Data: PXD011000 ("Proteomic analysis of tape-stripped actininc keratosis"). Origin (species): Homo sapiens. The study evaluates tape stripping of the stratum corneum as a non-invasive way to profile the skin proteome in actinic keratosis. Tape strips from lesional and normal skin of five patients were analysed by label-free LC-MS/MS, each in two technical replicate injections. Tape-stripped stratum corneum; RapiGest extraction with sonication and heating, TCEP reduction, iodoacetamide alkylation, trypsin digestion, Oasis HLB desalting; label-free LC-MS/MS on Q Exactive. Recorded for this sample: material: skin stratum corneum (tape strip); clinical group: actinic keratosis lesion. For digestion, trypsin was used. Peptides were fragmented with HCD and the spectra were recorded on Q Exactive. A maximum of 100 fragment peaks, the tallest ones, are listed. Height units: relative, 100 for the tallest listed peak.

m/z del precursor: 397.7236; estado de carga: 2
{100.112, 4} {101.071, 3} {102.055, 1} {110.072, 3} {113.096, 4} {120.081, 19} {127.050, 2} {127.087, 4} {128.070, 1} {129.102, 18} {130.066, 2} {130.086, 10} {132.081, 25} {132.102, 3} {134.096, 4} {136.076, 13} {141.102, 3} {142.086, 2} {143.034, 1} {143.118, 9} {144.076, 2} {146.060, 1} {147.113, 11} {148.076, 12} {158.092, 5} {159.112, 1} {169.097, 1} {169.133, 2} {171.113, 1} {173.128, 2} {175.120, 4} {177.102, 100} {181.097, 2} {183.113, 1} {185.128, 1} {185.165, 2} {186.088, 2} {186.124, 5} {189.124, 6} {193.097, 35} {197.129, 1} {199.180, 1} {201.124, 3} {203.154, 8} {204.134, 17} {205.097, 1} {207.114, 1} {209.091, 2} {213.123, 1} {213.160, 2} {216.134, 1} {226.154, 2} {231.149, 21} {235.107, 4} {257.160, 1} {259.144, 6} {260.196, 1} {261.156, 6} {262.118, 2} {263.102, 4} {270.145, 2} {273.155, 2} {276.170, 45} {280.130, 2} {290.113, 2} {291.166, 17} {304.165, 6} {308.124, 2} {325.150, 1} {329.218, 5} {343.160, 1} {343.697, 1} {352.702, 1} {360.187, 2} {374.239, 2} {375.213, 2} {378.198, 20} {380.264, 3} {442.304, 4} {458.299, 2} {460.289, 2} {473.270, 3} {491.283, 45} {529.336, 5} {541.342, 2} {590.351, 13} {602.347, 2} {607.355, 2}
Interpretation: [Carbamidomethyl]-FVLSSGK, 90%
Modified residues: carbamidomethylation on the N-terminus | Formula: C36H59N9O11 | Explained intensity: 56% | Cleavages seen: 6 of 6 | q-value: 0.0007 | Residues the ladder does not order: none
Fragment annotation: 147.113 y1 +K, 204.134 y2 +G, 291.166 y3 +S, 378.198 y4 +S, 491.283 y5 +L, 590.351 y6 +V, 205.097 b1 +[Carbamidomethyl]-F, 304.165 b2 +V, 129.102 y1-H2O, 130.086 y1-NH3, 186.124 y2-H2O, 273.155 y3-H2O, 360.187 y4-H2O, 473.270 y5-H2O, 177.102 a1, 276.170 a2, 173.128 internal LS-CO, 183.113 internal LS-H2O, 185.165 internal VL-CO, 201.124 internal LS, 213.160 internal VL, 120.081 imm. F